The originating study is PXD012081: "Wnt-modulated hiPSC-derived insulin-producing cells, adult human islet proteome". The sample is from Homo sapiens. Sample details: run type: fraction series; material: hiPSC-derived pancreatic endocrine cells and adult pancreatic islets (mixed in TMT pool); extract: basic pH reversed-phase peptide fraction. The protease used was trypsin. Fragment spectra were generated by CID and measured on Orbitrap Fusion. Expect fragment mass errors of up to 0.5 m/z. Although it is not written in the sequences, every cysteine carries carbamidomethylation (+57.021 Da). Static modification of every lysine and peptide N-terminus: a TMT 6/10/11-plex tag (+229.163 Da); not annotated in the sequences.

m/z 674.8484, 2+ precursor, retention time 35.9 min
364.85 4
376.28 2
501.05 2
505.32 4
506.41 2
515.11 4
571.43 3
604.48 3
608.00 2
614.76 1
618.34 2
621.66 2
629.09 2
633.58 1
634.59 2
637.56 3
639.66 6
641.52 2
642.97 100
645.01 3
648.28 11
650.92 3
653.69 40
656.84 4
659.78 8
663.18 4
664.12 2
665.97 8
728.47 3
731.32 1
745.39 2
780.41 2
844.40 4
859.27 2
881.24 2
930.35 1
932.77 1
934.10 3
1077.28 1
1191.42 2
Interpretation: CDLLQAM[+15.9949]PR [0.90]
Mods: oxidation on M7 | Elemental formula: C53[13C]4H98N15[15N]O17S2 | Calculated mass: 1347.6842 Da | Error: -1.4 ppm | Share of listed intensity explained: 7% | Cleavages seen: 1 of 8 | Protein: Divergent protein kinase domain 2A (DIPK2A, Q8NDZ4) | Taxon: Homo sapiens | Order not fixed by the main ion series: C1-D2, L3-R9
Marked peaks: b(2)+ (505.32), b(2)+ iso1 (506.41), precursor-H2O++ (665.97), y(7)+ (844.40)